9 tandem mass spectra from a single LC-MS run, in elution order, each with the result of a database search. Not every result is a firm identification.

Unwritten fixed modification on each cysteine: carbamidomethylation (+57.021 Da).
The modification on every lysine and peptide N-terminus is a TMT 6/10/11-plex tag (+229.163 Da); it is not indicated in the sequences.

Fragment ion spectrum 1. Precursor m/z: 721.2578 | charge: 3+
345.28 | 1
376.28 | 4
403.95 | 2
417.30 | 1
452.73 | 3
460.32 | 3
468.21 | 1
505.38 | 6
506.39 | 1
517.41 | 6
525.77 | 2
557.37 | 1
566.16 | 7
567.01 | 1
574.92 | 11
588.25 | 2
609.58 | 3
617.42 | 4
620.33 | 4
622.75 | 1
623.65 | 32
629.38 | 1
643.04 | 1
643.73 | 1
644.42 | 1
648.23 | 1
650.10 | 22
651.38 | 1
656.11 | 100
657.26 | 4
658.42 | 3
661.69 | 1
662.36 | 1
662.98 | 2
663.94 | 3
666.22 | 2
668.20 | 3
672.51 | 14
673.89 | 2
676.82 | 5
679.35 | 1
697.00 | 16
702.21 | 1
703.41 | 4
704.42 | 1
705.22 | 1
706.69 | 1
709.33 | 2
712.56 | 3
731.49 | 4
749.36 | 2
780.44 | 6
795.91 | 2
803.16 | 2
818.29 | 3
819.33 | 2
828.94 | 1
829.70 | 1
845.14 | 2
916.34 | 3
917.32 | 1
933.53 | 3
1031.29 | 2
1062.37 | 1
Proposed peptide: DDS(+79.97)HS(+79.97)AEDS(+79.97)EDEK
Estimated confidence: 98%
What each peak is: 376.28 (y1) | 505.38 (y2) | 620.33 (y3) | 916.34 (y5) | 1031.29 (y6) | 460.32 (b2) | 566.16 (b7 2+) | 623.65 (b8 2+) | 818.29 (y5-H3PO4) | 933.53 (y6-H3PO4) | 452.73 (b6-H3PO4 2+) | 517.41 (b7-H3PO4 2+) | 574.92 (b8-H3PO4 2+) | 780.44 (b11-H3PO4 2+) | 506.39 (y2 isotope) | 819.33 (y5-H3PO4 isotope) | 917.32 (y5 isotope)

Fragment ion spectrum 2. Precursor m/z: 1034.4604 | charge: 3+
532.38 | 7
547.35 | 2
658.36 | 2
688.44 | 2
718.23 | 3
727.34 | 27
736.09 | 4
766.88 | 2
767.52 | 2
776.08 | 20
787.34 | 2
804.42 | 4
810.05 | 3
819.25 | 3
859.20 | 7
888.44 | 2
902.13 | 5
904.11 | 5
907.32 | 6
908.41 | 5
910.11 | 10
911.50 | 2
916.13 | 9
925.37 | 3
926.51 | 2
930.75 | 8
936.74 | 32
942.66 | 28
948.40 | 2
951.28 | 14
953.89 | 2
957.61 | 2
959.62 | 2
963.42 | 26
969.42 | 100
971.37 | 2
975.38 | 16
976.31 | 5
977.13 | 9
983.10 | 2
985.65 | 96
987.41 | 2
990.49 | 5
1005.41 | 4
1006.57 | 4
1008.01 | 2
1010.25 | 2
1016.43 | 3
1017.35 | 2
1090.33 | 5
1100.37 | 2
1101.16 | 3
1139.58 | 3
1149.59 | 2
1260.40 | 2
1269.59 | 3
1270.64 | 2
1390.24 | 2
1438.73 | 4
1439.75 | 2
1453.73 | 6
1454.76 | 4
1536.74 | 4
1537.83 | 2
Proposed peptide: not identified

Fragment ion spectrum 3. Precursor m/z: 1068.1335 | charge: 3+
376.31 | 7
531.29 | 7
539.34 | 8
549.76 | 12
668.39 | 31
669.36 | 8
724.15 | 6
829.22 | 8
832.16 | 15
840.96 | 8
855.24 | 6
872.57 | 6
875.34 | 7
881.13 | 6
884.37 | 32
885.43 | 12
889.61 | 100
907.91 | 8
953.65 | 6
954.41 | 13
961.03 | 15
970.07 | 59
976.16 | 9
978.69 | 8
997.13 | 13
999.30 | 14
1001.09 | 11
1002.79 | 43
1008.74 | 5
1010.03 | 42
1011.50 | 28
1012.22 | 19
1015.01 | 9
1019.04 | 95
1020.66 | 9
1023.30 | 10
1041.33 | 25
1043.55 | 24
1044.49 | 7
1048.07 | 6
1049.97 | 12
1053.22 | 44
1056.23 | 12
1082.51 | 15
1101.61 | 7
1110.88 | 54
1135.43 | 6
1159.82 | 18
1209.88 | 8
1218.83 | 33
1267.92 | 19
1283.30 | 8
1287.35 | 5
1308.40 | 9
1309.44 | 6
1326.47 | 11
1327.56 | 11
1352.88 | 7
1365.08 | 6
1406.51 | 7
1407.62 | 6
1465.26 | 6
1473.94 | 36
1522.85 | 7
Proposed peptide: GLMAGGRPEGQYSEDEDT(+79.97)DTDEYK as its M+1 isotope
Estimated confidence: 80%
Next best: GLMAGGRPEGQ(+0.98)YSEDEDT(+79.97)DTDEYK (15%)
What each peak is for the leading candidate: 376.31 (y1) | 539.34 (y2) | 668.39 (y3) | 884.37 (y5) | 999.30 (y6) | 531.29 (b3) | 872.57 (b7) | 549.76 (b9 2+) | 724.15 (b12 2+) | 832.16 (b14 2+) | 889.61 (b15 2+) | 954.41 (b16 2+) | 1011.50 (b17 2+) | 1159.82 (b19 2+) | 1209.88 (b20 2+) | 1267.92 (b21 2+) | 1082.51 (y7-H3PO4) | 1326.47 (y9-H3PO4) | 1406.51 (y9-H2O) | 1015.01 (y14-H2O 2+) | 1043.55 (y15-H2O 2+) | 1053.22 (b18-H3PO4 2+) | 1110.88 (b19-H3PO4 2+) | 1218.83 (b21-H3PO4 2+) | 1283.30 (b22-H3PO4 2+) | 669.36 (y3 isotope) | 885.43 (y5 isotope) | 1327.56 (y9-H3PO4 isotope) | 1407.62 (y9-H2O isotope)

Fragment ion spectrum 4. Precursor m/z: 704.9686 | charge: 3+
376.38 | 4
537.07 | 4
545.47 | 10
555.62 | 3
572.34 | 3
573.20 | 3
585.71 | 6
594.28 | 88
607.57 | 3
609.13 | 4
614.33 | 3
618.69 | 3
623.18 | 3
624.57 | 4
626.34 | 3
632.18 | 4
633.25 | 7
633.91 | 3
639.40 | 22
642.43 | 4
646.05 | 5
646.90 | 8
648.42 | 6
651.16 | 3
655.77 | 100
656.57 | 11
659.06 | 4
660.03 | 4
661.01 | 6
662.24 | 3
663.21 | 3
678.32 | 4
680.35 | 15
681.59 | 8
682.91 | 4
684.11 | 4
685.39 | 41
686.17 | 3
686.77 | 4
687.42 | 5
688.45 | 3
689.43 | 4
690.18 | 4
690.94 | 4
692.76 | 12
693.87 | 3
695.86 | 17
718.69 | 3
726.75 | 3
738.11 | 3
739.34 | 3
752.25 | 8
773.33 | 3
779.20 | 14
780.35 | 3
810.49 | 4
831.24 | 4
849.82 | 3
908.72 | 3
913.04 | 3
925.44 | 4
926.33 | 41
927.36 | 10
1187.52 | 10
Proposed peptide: unidentified

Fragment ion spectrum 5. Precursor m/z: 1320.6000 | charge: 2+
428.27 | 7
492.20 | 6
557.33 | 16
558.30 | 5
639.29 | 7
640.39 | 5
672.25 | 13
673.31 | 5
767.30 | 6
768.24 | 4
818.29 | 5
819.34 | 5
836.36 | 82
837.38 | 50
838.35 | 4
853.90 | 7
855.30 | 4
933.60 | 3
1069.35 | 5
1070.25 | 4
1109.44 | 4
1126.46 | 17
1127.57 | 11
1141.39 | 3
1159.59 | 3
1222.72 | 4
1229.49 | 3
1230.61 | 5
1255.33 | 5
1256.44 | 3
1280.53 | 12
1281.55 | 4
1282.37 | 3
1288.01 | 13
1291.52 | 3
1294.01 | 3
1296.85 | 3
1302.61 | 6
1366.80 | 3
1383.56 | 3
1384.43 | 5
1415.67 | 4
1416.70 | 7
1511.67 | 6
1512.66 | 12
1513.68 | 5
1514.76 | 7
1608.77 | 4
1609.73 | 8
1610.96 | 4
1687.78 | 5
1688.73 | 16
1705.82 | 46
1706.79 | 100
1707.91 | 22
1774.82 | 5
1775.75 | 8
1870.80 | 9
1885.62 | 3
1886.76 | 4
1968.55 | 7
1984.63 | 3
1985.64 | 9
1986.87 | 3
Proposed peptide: VYFQS(+79.97)PPGAAGEGPGGADDEGPVR as its M+1 isotope
Estimated confidence: 98%
What each peak is: 428.27 (y4) | 557.33 (y5) | 672.25 (y6) | 1069.35 (y11) | 1126.46 (y12) | 1383.56 (y15) | 1511.67 (y17) | 1608.77 (y18) | 1705.82 (y19) | 492.20 (b2) | 639.29 (b3) | 767.30 (b4) | 1384.43 (b11) | 1109.44 (y12-NH3) | 1687.78 (y19-H2O) | 1688.73 (y19-NH3) | 1774.82 (y20-H3PO4) | 836.36 (b5-H3PO4) | 933.60 (b6-H3PO4) | 1229.49 (b10-H3PO4) | 1415.67 (b12-H3PO4) | 1706.79 (b15-H2O) | 558.30 (y5 isotope) | 673.31 (y6 isotope) | 768.24 (b4 isotope) | 837.38 (b5-H3PO4 isotope) | 1070.25 (y11 isotope) | 1127.57 (y12 isotope) | 1707.91 (b15-H2O isotope)

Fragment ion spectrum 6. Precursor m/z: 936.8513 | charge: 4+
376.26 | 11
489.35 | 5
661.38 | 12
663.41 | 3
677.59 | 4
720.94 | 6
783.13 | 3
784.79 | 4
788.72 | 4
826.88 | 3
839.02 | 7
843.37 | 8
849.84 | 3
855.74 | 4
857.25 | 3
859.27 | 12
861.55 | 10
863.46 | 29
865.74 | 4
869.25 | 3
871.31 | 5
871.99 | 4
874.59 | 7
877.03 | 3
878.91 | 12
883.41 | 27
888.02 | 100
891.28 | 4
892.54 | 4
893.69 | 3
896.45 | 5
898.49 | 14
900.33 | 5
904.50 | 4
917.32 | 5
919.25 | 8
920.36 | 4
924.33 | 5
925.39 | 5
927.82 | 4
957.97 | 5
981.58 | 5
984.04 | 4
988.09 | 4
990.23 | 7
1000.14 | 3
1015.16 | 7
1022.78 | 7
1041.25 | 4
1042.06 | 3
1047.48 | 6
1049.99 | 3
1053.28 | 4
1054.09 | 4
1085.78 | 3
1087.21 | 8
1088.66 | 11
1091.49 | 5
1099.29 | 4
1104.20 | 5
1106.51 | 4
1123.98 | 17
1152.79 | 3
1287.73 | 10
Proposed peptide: VTET(+79.97)EDDS(+79.97)DS(+79.97)DS(+79.97)DDDEDDVHVTIGDIK
Estimated confidence: 40%
Next best: VT(+79.97)ETEDDS(+79.97)DS(+79.97)DS(+79.97)DDDEDDVHVTIGDIK (35%); something else (25%)
What each peak is for the leading candidate: 376.26 (y1) | 489.35 (y2) | 661.38 (y4) | 957.97 (y15 2+) | 869.25 (b5) | 1088.66 (b15 2+) | 1049.99 (y17-H3PO4 2+) | 924.33 (b13-H3PO4 2+)

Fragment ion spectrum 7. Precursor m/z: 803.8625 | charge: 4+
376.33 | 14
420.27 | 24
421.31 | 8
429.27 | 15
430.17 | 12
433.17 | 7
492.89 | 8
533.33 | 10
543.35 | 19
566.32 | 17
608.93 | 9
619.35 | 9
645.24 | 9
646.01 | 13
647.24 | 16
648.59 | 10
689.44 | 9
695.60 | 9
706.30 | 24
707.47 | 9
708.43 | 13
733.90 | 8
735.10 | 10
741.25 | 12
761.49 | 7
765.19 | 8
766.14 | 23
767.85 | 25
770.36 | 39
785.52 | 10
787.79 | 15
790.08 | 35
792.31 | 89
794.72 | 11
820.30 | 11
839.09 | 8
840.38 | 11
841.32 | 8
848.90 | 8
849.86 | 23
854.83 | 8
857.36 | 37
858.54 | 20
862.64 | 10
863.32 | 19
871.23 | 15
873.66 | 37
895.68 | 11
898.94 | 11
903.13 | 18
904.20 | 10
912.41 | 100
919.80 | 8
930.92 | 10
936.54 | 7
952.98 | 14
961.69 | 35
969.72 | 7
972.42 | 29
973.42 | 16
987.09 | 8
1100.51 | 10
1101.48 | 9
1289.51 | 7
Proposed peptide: TVLYNDDS(+79.97)DNDNFVSTEDPLNLGTSR as its M+2 isotope
Estimated confidence: 35%
Next best: TVLYN(+0.98)DDS(+79.97)DNDNFVSTEDPLNLGTSR as its M+1 isotope (15%); TVLYNDDS(+79.97)DN(+0.98)DNFVSTEDPLNLGTSR as its M+1 isotope (15%); TVLYNDDS(+79.97)DNDN(+0.98)FVSTEDPLNLGTSR as its M+1 isotope (10%); something else (25%)
What each peak is for the leading candidate: 533.33 (y5) | 647.24 (y6) | 857.36 (y8) | 429.27 (y8 2+) | 972.42 (y9) | 1101.48 (y10) | 1289.51 (y12) | 645.24 (y12 2+) | 543.35 (b3) | 706.30 (b4) | 820.30 (b5) | 961.69 (b14 2+) | 840.38 (y8-NH3) | 863.32 (b13-H3PO4 2+) | 707.47 (b4 isotope) | 841.32 (y8-NH3 isotope) | 858.54 (y8 isotope) | 973.42 (y9 isotope)

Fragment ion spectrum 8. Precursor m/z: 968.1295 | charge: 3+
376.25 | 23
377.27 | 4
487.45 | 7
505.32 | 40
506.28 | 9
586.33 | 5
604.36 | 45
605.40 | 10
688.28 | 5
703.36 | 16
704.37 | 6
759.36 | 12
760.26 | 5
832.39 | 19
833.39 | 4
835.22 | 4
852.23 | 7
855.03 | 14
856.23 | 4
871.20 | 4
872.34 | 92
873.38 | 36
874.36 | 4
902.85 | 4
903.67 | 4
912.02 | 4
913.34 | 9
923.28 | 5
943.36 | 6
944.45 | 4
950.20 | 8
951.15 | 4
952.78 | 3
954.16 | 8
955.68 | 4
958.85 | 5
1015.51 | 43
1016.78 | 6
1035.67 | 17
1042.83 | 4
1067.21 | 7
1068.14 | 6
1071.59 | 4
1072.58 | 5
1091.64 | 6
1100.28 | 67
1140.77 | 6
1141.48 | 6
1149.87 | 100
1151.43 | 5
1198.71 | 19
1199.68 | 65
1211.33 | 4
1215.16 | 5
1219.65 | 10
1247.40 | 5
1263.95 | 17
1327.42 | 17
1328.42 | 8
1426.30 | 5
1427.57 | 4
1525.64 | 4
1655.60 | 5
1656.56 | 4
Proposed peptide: EQNSALPTS(+79.97)SQDEELMEVVEK as its M+1 isotope
Estimated confidence: 45%
Next best: EQNSALPTSS(+79.97)QDEELMEVVEK as its M+1 isotope (30%); EQNSALPT(+79.97)SSQDEELMEVVEK as its M+1 isotope (15%)
What each peak is for the leading candidate: 376.25 (y1) | 505.32 (y2) | 604.36 (y3) | 703.36 (y4) | 832.39 (y5) | 1015.51 (y15 2+) | 688.28 (b4) | 759.36 (b5) | 872.34 (b6) | 913.34 (b14 2+) | 1035.67 (b16 2+) | 1100.28 (b17 2+) | 1263.95 (b20 2+) | 586.33 (y3-H2O) | 1219.65 (b9-H2O) | 1149.87 (b18 2+ or b19-H3PO4 2+) | 377.27 (y1 isotope) | 506.28 (y2 isotope) | 605.40 (y3 isotope) | 704.37 (y4 isotope) | 760.26 (b5 isotope) | 833.39 (y5 isotope) | 873.38 (b6 isotope)

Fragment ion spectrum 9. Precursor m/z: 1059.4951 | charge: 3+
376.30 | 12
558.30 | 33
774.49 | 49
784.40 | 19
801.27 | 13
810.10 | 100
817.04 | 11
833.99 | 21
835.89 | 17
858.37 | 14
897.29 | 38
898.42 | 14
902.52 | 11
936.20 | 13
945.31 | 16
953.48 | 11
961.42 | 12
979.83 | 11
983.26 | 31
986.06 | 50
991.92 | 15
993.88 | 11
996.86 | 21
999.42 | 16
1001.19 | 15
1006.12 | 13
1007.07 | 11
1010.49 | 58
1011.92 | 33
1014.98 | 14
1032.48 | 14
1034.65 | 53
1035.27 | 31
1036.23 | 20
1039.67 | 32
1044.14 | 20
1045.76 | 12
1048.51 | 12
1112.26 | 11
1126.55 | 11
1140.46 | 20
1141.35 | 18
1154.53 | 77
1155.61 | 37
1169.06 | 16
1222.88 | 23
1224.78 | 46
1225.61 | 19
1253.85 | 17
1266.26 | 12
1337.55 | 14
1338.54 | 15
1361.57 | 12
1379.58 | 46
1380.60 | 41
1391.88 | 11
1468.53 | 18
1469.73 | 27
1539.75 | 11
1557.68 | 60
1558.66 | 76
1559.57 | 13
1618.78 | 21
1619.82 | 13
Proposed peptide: EAQPELQEPQPAAPGTPGGFSEVMGS(+79.97)ALA as its M+1 isotope
Estimated confidence: 75%
Next best: EAQPELQEPQPAAPGTPGGFS(+79.97)EVMGSALA as its M+1 isotope (10%); EAQPELQEPQPAAPGT(+79.97)PGGFSEVMGSALA as its M+1 isotope (5%)
What each peak is for the leading candidate: 1557.68 (y16) | 558.30 (b3) | 784.40 (b5) | 1154.53 (b8) | 1379.58 (b10) | 774.49 (b12 2+) | 1618.78 (b13) | 810.10 (b13 2+) | 858.37 (b14 2+) | 986.06 (b17 2+) | 1014.98 (b18 2+) | 1224.78 (b22 2+) | 1361.57 (b10-H2O) | 1126.55 (a8) | 1155.61 (b8 isotope) | 1380.60 (b10 isotope) | 1619.82 (b13 isotope)

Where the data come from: The sample was obtained from Homo sapiens. Sample details: strain: HEK293T; material: cells; extract: phosphopeptide enrichment (Fe-NTA); fraction: 4. The protease here was trypsin. Fragmentation by CID; spectra measured on Orbitrap Fusion Lumos. Low-resolution MS/MS; allow 0.5 m/z on fragment masses.